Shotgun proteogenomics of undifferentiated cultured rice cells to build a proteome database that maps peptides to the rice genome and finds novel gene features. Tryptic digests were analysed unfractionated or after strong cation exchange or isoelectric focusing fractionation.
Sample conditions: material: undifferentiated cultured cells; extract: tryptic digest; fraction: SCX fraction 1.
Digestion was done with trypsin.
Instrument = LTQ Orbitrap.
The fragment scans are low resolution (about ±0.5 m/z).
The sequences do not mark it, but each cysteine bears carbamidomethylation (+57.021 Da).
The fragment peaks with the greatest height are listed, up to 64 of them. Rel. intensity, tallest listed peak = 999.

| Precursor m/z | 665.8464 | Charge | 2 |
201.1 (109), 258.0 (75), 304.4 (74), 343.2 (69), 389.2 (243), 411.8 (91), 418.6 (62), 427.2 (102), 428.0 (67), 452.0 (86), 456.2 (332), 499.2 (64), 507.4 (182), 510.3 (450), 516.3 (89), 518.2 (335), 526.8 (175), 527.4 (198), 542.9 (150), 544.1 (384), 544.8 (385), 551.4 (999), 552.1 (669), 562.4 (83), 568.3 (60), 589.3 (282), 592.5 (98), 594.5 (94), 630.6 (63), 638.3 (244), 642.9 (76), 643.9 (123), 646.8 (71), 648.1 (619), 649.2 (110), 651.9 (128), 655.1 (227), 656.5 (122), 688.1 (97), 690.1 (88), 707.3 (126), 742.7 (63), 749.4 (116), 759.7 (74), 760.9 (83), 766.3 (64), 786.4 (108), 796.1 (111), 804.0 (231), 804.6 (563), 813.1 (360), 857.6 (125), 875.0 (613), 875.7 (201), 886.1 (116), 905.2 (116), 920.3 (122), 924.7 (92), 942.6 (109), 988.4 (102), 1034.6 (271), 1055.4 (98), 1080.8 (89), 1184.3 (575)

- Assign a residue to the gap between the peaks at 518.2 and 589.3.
  The gap comes to 71.1. The residue that fits is alanine (A), residue mass 71.0.

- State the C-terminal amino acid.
  Lysine, written K.

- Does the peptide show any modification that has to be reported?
  The answer is no.

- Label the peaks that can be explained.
  201.1 = a2; 258.0 = y2-H2O; 343.2 = b3; 389.2 = y3; 456.2 = b4; 499.2 = a5; 510.3 = b5-NH3; 518.2 = y4; 527.4 = b5; 589.3 = y5; 638.3 = b6-NH3; 655.1 = b6; 786.4 = y7-H2O; 804.6 = y7; 813.1 = b8; 988.4 = y9; 1055.4 = b10; 1184.3 = b11

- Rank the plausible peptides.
  DLNLAQSAELEK, probability 99%

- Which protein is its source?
  Os08g0534900 protein (Os08g0534900, Q6YZF8), residues 8 to 19; number of other genes with the same peptide: 3.

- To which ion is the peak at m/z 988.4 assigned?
  The m/z 988.4 peak is y9, meaning the last 9 residues (LAQSAELEK), charge 1+.

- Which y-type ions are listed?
  y3, y4, y5, y7 and y9.

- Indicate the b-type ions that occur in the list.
  b3, b4, b5, b6, b8, b10 and b11.